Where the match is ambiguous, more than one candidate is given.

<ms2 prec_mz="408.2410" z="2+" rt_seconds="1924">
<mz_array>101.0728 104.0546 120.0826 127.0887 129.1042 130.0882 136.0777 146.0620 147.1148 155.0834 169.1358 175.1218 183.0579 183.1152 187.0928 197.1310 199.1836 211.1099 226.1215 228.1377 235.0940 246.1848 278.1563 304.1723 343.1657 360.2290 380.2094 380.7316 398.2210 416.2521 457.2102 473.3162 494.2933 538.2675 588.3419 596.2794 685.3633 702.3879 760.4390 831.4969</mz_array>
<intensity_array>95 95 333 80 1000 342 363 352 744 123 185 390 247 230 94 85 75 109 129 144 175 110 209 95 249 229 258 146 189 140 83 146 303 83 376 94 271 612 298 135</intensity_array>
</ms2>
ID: LNDINVK, high, 99%
PTMs: none; Chemical formula: C35H62N10O12; Calculated mass: 814.4549 Da; Error: +15.4 ppm; Explained intensity: 47%; Cleavages seen: 6 of 6; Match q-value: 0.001; Organism: Carnobacterium maltaromaticum; Order not fixed by the main ion series: none
Matched peaks: y1-H2O 129.1042, y1-NH3 130.0882, y1 147.1148, b2-NH3 211.1099, b2 228.1377, y2 246.1848, b3 343.1657, y3 360.2290, int(NDIN) 457.2102, y4 473.3162, y5 588.3419, y6-NH3 685.3633, y6 702.3879

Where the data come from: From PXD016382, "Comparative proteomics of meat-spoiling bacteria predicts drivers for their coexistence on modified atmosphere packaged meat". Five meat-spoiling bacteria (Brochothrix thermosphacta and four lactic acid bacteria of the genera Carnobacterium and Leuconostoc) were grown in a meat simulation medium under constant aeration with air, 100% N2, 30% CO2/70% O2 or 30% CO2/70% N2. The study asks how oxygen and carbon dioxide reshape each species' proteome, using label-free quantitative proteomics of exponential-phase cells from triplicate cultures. Sample conditions: material: bacterial cells; medium: meat simulation medium; time: exponential growth phase. For digestion, trypsin was used. These are HCD spectra acquired on Q Exactive HF-X.